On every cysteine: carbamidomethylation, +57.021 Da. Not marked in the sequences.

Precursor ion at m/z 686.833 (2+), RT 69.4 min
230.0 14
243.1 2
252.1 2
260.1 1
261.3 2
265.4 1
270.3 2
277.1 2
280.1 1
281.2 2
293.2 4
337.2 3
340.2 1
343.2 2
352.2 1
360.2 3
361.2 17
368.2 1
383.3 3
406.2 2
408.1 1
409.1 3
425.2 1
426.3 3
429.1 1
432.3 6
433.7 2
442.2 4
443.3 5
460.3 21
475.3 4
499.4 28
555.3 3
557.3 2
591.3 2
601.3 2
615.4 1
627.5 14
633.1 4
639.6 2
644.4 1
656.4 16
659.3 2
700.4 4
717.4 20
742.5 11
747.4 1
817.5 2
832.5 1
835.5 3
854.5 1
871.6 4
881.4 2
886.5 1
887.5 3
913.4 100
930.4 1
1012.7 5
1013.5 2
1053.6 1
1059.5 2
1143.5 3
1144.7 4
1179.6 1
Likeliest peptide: TQMVPVPSNDER
Confidence: 0.90
Other candidates: none found
Modifications: none
Source protein: RNA binding protein, putative (CGC20_24650, A0A3Q8IRM8)
Protein positions: 99-110
Protein's organism: Leishmania donovani
Measured neutral mass: 1371.651 Da
Order not shown by the fragments: T1-Q2, P5-V6, P7-R12
Ion assignments:
230.0 14 b2
243.1 2 n/a
252.1 2 n/a
260.1 1 n/a
261.3 2 n/a
265.4 1 n/a
270.3 2 n/a
277.1 2 n/a
280.1 1 n/a
281.2 2 n/a
293.2 4 n/a
337.2 3 n/a
340.2 1 n/a
343.2 2 b3-H2O
352.2 1 n/a
360.2 3 n/a
361.2 17 b3
368.2 1 n/a
383.3 3 n/a
406.2 2 n/a
408.1 1 n/a
409.1 3 n/a
425.2 1 n/a
426.3 3 n/a
429.1 1 n/a
432.3 6 a4
433.7 2 n/a
442.2 4 b4-H2O
443.3 5 b4-NH3
460.3 21 b4
475.3 4 n/a
499.4 28 n/a
555.3 3 n/a
557.3 2 n/a
591.3 2 n/a
601.3 2 n/a
615.4 1 n/a
627.5 14 y11-H2O 2+
633.1 4 n/a
639.6 2 n/a
644.4 1 n/a
656.4 16 b6
659.3 2 n/a
700.4 4 y6-NH3
717.4 20 y6
742.5 11 n/a
747.4 1 n/a
817.5 2 n/a
832.5 1 n/a
835.5 3 n/a
854.5 1 n/a
871.6 4 n/a
881.4 2 n/a
886.5 1 n/a
887.5 3 n/a
913.4 100 y8
930.4 1 n/a
1012.7 5 y9
1013.5 2 n/a
1053.6 1 n/a
1059.5 2 n/a
1143.5 3 y10
1144.7 4 n/a
1179.6 1 n/a

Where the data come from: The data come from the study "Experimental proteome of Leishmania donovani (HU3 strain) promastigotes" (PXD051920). Source organism: Leishmania donovani. Sample conditions: strain: HU3; material: promastigote cells; time: mid-logarithmic growth phase; medium: RPMI with 10% fetal bovine serum and hemin. Protease used: trypsin. Source instrument: LTQ Orbitrap Velos. Fragment masses are of low resolution, good to about 0.5 m/z.